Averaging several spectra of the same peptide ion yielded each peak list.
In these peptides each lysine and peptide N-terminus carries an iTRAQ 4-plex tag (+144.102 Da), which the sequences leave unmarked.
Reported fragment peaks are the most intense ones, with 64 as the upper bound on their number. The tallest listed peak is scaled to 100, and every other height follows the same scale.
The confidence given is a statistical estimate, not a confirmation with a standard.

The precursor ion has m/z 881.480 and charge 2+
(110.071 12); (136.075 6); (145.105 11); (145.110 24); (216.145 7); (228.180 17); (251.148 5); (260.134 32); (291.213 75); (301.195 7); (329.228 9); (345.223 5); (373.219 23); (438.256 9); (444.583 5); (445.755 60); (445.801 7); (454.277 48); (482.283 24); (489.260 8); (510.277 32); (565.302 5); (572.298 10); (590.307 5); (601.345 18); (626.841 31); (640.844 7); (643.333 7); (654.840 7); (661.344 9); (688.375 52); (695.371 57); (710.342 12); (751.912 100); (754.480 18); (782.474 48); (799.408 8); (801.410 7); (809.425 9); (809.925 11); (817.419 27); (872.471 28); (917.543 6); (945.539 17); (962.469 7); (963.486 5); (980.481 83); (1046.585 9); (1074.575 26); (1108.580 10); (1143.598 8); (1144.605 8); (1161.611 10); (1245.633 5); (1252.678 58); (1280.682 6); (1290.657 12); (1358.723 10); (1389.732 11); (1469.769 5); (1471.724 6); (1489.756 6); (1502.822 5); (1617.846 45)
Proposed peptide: DIHKYESFYK
Confidence in the match: very strong, 99%
PTMs: only the fixed ones; Cleavages seen: 9 of 9; Order taken from the database: none
Marked peaks:
y9^2	751.912
y6	980.481
y1	291.213
y7	1252.678
y8^2	695.371
y4	688.375
y2	454.277
b4	782.474
b3	510.277
b1	260.134
y7^2	626.841
p-18^2	872.471
y5	817.419
b6	1074.575
a3	482.283
whole tag	145.110
b2	373.219
a4	754.480
y3	601.345
b5	945.539
imm(H)	110.071
b8-18	1290.657
y8	1389.732
b7-18^2	572.298
b7	1161.611
a6	1046.585
y5-18	799.408
b7-18 13C	1144.605
b7-18	1143.598
y6-18	962.469
b8^2	654.840
a5	917.543
b9	1471.724
imm(Y)	136.075
y9	1502.822
a2	345.223
int IH	251.148
int KYE	565.302
y6-18 13C	963.486

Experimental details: The biological material was derived from Plasmodium falciparum. The peptide ions were fragmented by HCD.